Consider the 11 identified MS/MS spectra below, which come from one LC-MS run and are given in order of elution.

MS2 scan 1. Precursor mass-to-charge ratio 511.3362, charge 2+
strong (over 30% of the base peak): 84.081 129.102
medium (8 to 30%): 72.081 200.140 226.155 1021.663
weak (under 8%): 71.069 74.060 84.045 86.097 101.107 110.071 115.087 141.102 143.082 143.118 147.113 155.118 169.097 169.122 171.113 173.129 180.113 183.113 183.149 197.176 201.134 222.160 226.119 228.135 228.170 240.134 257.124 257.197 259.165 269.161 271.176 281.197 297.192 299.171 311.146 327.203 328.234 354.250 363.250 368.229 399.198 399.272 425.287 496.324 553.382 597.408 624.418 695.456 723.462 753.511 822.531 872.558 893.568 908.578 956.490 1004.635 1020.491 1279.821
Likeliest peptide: KAVAVRKHL (99%)
Fragment ions:
269.161 → y2
723.462 → y6
822.531 → y7
893.568 → y8
200.140 → b2
753.511 → b7
183.113 → b2-NH3
281.197 → b3-H2O
226.155 → b5-H2O(2+)
872.558 → b8-H2O
101.107 → a1
1021.663 → precursor
72.081 → imm(V)
84.081 → imm(K-NH3)
86.097 → imm(L/I)
110.071 → imm(H)

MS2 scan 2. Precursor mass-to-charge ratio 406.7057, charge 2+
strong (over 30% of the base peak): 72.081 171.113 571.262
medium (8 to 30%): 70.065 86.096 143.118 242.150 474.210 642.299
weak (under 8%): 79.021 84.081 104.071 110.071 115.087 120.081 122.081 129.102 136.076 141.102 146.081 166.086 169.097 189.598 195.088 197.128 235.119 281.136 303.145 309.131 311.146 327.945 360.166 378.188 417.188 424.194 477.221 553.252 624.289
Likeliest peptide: VAAPGGGHF (99%)
Fragment ions:
166.086 → y1
303.145 → y2
360.166 → y3
417.188 → y4
474.210 → y5
571.262 → y6
642.299 → y7
171.113 → b2
242.150 → b3
143.118 → a2
141.102 → internal-AP-CO
169.097 → internal-AP
195.088 → internal-GH
309.131 → internal-GGGH
70.065 → imm(P)
72.081 → imm(V)
110.071 → imm(H)
120.081 → imm(F)

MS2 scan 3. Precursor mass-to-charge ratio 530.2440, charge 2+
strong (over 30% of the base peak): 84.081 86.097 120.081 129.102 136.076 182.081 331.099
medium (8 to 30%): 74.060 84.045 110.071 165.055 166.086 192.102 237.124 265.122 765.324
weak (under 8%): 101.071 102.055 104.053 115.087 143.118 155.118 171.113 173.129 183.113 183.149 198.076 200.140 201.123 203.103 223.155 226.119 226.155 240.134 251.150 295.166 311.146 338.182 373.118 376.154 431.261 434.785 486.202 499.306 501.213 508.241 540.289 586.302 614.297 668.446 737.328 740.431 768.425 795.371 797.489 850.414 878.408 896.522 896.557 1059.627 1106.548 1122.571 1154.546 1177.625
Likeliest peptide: YTKDGPCIY (98%)
Fragment ions:
182.081 → y1
295.166 → y2
795.371 → y7
508.241 → b4
765.324 → b7
878.408 → b8
237.124 → a2
737.328 → a7
850.414 → a8
373.118 → internal-DGPC
74.060 → imm(T)
84.081 → imm(K-NH3)
86.097 → imm(L/I)
136.076 → imm(Y)

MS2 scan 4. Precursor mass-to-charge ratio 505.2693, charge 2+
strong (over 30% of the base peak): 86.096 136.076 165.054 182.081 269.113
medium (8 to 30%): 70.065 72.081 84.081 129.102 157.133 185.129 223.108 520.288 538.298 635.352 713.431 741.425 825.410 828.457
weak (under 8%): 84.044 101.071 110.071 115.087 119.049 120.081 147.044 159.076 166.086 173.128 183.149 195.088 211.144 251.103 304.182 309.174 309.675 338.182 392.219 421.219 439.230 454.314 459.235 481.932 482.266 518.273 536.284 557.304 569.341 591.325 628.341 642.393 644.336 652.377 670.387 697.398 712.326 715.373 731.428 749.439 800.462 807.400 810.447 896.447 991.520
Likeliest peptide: LAIRDTASY (99%)
Fragment ions:
182.081 → y1
269.113 → y2
712.326 → y6
825.410 → y7
896.447 → y8
185.129 → b2
454.314 → b4
569.341 → b5
670.387 → b6
741.425 → b7
828.457 → b8
251.103 → y2-H2O
807.400 → y7-H2O
652.377 → b6-H2O
810.447 → b8-H2O
157.133 → a2
642.393 → a6
713.431 → a7
800.462 → a8
159.076 → internal-AS
86.096 → imm(L/I)
136.076 → imm(Y)

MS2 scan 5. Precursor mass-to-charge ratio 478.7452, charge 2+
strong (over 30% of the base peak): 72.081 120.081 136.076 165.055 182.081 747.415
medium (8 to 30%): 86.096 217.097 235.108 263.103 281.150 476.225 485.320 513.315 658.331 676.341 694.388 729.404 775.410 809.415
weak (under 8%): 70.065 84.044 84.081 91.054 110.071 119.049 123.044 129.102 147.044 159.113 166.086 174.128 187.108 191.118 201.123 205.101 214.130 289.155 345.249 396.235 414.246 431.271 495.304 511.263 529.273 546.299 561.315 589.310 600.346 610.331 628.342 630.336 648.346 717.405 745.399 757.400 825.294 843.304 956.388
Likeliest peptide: FDGRISVY (99%)
Fragment ions:
182.081 → y1
281.150 → y2
694.388 → y6
809.415 → y7
263.103 → b2
476.225 → b4
589.310 → b5
676.341 → b6
775.410 → b7
658.331 → b6-H2O
757.400 → b7-H2O
235.108 → a2
561.315 → a5
648.346 → a6
747.415 → a7
159.113 → internal-SV-CO
187.108 → internal-SV
201.123 → internal-IS
214.130 → internal-GR
414.246 → internal-GRIS
72.081 → imm(V)
86.096 → imm(L/I)
120.081 → imm(F)
136.076 → imm(Y)

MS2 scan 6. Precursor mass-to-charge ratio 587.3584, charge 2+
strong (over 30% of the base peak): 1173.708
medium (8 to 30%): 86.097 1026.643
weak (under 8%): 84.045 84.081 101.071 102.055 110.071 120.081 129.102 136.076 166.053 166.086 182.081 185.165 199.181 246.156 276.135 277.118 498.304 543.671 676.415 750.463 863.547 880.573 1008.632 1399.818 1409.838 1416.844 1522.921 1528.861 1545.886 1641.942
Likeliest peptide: IIRDRLIQF (90%)
Fragment ions:
166.086 → y1
676.415 → y5
498.304 → b4
880.573 → b7
1008.632 → b8
276.135 → y2-H2O
277.118 → y2-NH3
750.463 → b6-NH3
863.547 → b7-NH3
199.181 → a2
1173.708 → precursor
84.045 → imm(Q-NH3)
86.097 → imm(L/I)
101.071 → imm(Q)
120.081 → imm(F)

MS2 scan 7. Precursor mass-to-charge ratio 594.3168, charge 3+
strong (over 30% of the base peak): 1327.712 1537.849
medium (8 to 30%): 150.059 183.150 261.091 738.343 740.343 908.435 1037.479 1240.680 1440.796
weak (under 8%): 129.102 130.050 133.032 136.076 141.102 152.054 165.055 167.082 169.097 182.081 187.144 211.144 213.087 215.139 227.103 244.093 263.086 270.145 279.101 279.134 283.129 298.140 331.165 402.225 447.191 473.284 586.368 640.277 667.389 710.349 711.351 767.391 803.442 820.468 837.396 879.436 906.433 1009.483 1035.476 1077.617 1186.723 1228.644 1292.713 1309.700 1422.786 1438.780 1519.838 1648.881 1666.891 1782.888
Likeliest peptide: GGEPLSYTRFSLARQV (99%)
Fragment ions:
473.284 → y4
586.368 → y5
820.468 → y7
1077.617 → y9
1240.680 → y10
1327.712 → y11
1440.796 → y12
1537.849 → y13
1666.891 → y14
244.093 → b3
803.442 → y7-NH3
402.225 → y7-NH3(2+)
1309.700 → y11-H2O
1422.786 → y12-H2O
1519.838 → y13-H2O
1648.881 → y14-H2O
183.150 → internal-PL-CO
211.144 → internal-PL
227.103 → internal-EP
136.076 → imm(Y)

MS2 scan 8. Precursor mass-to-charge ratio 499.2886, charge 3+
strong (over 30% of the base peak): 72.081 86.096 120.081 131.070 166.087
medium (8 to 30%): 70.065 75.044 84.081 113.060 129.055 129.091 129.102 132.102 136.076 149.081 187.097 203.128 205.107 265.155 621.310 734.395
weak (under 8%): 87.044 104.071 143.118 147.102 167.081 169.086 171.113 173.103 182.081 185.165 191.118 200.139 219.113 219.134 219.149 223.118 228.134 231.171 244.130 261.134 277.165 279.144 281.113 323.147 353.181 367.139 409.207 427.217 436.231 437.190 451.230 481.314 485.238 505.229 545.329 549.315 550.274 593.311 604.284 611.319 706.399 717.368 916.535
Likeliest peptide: KAFTYINLDKAVL (90%)
Fragment ions:
132.102 → y1
231.171 → y2
545.329 → y5
200.139 → b2
611.319 → b5
593.311 → b5-H2O
706.399 → b6-H2O
72.081 → imm(V)
84.081 → imm(K-NH3)
86.096 → imm(L/I)
120.081 → imm(F)
136.076 → imm(Y)

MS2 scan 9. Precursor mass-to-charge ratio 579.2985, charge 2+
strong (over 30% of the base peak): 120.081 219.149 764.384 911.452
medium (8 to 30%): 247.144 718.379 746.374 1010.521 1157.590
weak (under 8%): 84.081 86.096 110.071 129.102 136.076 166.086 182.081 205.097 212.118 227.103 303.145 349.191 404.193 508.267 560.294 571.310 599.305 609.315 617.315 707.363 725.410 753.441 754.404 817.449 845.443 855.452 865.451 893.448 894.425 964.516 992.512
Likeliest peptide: FVFGFRTHF (99%)
Fragment ions:
166.086 → y1
303.145 → y2
404.193 → y3
560.294 → y4
707.363 → y5
764.384 → y6
911.452 → y7
1010.521 → y8
247.144 → b2
754.404 → b6
855.452 → b7
992.512 → b8
746.374 → y6-H2O
893.448 → y7-H2O
894.425 → y7-NH3
219.149 → a2
964.516 → a8
1157.590 → precursor
205.097 → internal-FG
508.267 → internal-FGFR
110.071 → imm(H)
120.081 → imm(F)

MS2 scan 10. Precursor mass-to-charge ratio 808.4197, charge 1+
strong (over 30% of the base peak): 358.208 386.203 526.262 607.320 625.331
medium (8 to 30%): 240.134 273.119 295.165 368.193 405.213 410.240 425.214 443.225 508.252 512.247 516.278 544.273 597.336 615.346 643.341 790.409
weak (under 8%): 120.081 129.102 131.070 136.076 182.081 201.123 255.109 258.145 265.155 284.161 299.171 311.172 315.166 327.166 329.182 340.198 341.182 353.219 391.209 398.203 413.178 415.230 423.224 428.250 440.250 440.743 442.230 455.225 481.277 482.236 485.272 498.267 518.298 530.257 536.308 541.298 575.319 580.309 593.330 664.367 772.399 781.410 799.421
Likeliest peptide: SGAGIGTVF (99%)
Fragment ions:
265.155 → y2
423.224 → y4
536.308 → y5
593.330 → y6
664.367 → y7
273.119 → b4
386.203 → b5
443.225 → b6
544.273 → b7
643.341 → b8
405.213 → y4-H2O
518.298 → y5-H2O
575.319 → y6-H2O
255.109 → b4-H2O
368.193 → b5-H2O
425.214 → b6-H2O
526.262 → b7-H2O
625.331 → b8-H2O
358.208 → a5
415.230 → a6
516.278 → a7
615.346 → a8
790.409 → precursor-H2O
201.123 → internal-TV
240.134 → internal-GTV-H2O
258.145 → internal-GTV
299.171 → internal-GAGI
329.182 → internal-GIGT
120.081 → imm(F)

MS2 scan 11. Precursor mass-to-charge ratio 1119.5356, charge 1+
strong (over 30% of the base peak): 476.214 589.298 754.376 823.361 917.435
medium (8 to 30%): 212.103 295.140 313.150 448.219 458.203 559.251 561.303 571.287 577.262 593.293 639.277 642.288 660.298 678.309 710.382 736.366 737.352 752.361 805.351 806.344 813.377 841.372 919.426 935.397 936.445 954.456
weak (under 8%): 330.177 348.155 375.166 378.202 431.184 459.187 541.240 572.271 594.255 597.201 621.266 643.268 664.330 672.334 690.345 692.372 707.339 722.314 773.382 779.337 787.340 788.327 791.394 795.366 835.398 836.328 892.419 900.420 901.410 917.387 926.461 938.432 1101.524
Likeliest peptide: TTYPNTYIF (99%)
Fragment ions:
754.376 → y6
917.435 → y7
577.262 → b5
678.309 → b6
841.372 → b7
954.456 → b8
736.366 → y6-H2O
737.352 → y6-NH3
900.420 → y7-NH3
559.251 → b5-H2O
660.298 → b6-H2O
823.361 → b7-H2O
936.445 → b8-H2O
813.377 → a7
926.461 → a8
1101.524 → precursor-H2O
212.103 → internal-PN
295.140 → internal-PNT-H2O
313.150 → internal-PNT
375.166 → internal-YPN
378.202 → internal-TYI
476.214 → internal-TYPN
589.298 → internal-PNTYI

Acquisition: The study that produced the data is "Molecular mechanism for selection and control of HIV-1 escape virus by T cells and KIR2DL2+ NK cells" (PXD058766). The study covers Homo sapiens and Human immunodeficiency virus 1. HLA class I-peptide complexes immunoprecipitated with W6/32 from infected cells, acid-eluted, RP-HPLC pre-fractionated into odd/even pools; nanoLC C18 60 min gradient, Q Exactive HF-X DDA, HCD. Sample details: strain: CD4.221-C*12:02; material: B lymphoblastoid cells; treatment: HIV-1 NL4-3 PolV472A infection; genotype: virus Pol V472A mutant; time: 3 days post infection; extract: HLA class I peptides (W6/32 immunoprecipitation); fraction: even fraction pool. Protease treatment was omitted before the peptides were measured.